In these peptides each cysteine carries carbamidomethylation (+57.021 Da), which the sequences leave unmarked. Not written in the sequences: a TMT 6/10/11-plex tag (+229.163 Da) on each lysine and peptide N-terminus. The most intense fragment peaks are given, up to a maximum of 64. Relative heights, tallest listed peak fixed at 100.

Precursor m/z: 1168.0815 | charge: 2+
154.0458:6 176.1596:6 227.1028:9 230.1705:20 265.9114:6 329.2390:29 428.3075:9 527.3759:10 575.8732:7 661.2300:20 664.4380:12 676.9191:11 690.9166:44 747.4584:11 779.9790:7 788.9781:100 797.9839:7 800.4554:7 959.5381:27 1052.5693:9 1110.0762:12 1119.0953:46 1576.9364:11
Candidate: VVVHKETEIT[+79.9663]PEDGED (prob. 99%)
PTMs: phosphorylation on T10
Precursor error: +3.7 ppm
Explained intensity: 84%
Cleavages seen: 7 of 15
Measured neutral mass: 2334.148 Da
Order not shown by the fragments: K5-E8, P11-D16
Peak annotations:
b10-H3PO4++ 788.9781
p-H3PO4++ 1119.0953
b8++ 690.9166
b1 329.2390
b13-H3PO4++ 959.5381
intact tag 230.1705
y6 661.2300
b4 664.4380
b9++ 747.4584
b10-H3PO4 1576.9364
b3 527.3759
internal-PE 227.1028
b2 428.3075
b15-H3PO4++ 1052.5693

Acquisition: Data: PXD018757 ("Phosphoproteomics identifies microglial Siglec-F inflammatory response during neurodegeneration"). Sample organism: Mus musculus. Experimental condition: method: TMT labelled, phosphopeptide enrichment, LC-MS/MS. The digestion used trypsin. For these spectra the fragmentation method was HCD.